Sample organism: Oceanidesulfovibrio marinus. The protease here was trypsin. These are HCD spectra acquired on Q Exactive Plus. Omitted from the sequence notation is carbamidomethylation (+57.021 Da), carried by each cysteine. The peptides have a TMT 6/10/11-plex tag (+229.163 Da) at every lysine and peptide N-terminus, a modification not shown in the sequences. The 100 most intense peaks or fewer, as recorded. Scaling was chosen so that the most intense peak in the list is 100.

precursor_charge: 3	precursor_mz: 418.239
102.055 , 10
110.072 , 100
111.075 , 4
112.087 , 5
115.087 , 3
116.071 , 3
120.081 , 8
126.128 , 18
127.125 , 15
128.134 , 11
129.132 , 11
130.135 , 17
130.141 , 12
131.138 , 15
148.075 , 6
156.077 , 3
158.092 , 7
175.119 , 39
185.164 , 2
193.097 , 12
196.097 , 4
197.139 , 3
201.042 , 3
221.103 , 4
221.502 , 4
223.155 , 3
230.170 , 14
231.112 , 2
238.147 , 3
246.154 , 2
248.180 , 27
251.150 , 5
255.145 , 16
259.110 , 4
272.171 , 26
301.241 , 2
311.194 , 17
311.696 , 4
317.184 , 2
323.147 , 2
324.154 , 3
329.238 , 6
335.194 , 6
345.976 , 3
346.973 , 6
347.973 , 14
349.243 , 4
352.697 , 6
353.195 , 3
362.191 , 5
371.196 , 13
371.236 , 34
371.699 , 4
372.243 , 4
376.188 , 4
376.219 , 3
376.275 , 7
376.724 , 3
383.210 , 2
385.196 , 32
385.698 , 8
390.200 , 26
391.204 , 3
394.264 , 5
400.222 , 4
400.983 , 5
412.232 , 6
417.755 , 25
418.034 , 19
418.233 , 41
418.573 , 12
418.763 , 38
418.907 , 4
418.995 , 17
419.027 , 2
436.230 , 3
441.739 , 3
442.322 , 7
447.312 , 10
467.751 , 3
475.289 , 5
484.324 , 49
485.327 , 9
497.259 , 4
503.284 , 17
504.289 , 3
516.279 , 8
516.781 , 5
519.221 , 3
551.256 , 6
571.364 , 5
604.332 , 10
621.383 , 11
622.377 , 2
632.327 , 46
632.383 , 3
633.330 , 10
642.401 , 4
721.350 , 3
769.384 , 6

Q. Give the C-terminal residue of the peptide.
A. Arginine [R].

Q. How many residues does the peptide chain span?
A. Residues: 8.

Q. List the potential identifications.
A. CLEHLVPR, 99%

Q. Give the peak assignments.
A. imm E = 102.055, imm H = 110.072, imm H isotope = 111.075, imm R-NH3 = 112.087, tag reporter = 126.128, tag reporter = 127.125, tag reporter = 128.134, tag reporter = 129.132, tag reporter = 130.135, tag reporter = 130.141, tag reporter = 131.138, y1-NH3+ = 158.092, y1+ = 175.119, int. HL-CO = 223.155, whole tag = 230.170, int. HL = 251.150, y2-NH3+ = 255.145, y2+ = 272.171, y5++ = 311.194, y5++ isotope = 311.696, y3+ = 371.236, y3+ isotope = 372.243, b4-H2O++ = 376.188, b4++ = 385.196, b4++ isotope = 385.698, b1+ = 390.200, b1+ isotope = 391.204, prec-H2O+++ = 412.232, b5++ = 441.739, a2+ = 475.289, y4+ = 484.324, y4+ isotope = 485.327, b2+ = 503.284, b2+ isotope = 504.289, a3+ = 604.332, y5+ = 621.383, b3+ = 632.327, b3+ isotope = 633.330, b4+ = 769.384

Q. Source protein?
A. DNA 3'-5' helicase (DQK91_12975, A0A6P1ZIV5), residues 932 to 939 (other genes whose proteins hold it: 1).

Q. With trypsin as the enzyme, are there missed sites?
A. The peptide contains none.

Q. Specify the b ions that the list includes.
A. b1, b2, b3, b4 and b5.

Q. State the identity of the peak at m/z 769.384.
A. m/z: 769.384 | Ion: b4+ | Description: the first 4 residues (CLEH), charge 1+